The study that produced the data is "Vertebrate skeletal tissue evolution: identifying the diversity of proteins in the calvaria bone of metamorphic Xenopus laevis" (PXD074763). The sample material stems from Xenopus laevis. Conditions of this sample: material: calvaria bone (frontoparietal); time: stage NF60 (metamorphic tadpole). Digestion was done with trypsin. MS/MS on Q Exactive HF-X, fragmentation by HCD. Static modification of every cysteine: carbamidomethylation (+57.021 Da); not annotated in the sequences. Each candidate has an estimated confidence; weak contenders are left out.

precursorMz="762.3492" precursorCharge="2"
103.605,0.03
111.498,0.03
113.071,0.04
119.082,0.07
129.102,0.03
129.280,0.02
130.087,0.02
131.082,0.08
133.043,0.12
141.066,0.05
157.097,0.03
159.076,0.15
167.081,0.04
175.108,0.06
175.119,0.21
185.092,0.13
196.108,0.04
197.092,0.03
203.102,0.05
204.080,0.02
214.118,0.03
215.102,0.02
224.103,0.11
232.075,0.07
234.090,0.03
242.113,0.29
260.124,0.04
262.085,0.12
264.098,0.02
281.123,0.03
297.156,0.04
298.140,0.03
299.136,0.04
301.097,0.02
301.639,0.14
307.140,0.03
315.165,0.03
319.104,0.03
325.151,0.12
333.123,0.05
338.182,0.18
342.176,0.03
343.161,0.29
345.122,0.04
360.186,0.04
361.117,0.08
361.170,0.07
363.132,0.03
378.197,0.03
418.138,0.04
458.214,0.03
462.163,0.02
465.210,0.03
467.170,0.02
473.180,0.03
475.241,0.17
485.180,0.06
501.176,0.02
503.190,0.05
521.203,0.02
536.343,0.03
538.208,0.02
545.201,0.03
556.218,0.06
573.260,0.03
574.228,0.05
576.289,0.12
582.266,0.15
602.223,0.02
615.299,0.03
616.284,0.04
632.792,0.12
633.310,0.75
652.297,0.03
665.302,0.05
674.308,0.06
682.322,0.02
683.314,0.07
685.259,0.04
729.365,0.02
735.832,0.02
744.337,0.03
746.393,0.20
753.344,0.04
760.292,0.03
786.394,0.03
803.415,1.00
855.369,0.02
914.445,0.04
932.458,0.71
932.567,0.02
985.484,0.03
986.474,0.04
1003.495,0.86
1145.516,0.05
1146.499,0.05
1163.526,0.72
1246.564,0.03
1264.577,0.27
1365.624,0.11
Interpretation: GTTTCAEGIGTHYR (0.99)
PTMs: only the fixed ones
Elemental formula: C62H98N20O23S
Monoisotopic mass: 1522.6834 Da
Share of listed intensity explained: 82%
Cleavages seen: 12 of 13
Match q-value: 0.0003
Protein match: Prothrombin (f2.S, Q6DFJ5)
Position in protein: 104-117
Residues whose order the peaks leave open: G1-T2
Peak labels: 131.082: a2, 133.043: imm. C(cam), 141.066: b2-H2O, 159.076: b2, 175.108: internal TT-CO, 175.119: y1, 185.092: internal TT-H2O, 203.102: internal TT, 204.080: internal CA-CO, 232.075: internal CA, 234.090: internal TC-CO, 242.113: b3-H2O, 260.124: b3, 262.085: internal TC, 333.123: internal TCA, 338.182: y2, 343.161: b4-H2O, 345.122: internal TTC-H2O, 361.117: internal CAE, 361.170: b4, 363.132: internal TTC, 418.138: internal CAEG, 458.214: y3-NH3, 462.163: internal TCAE, 475.241: y3, 503.190: b5-H2O, 521.203: b5, 573.260: y10-H2O 2+, 574.228: b6-H2O, 576.289: y4, 582.266: y10 2+, 615.299: y5-H2O, 616.284: y5-NH3, 632.792: y11 2+, 633.310: y5, 674.308: y12-H2O 2+, 683.314: y12 2+, 729.365: y6-NH3, 746.393: y6, 753.344: prec-H2O 2+, 760.292: b8-H2O, 786.394: y7-NH3, 803.415: y7, 914.445: y8-H2O, 932.458: y8, 985.484: y9-H2O, 986.474: y9-NH3, 1003.495: y9, 1145.516: y10-H2O, 1146.499: y10-NH3, 1163.526: y10, 1246.564: y11-H2O, 1264.577: y11, 1365.624: y12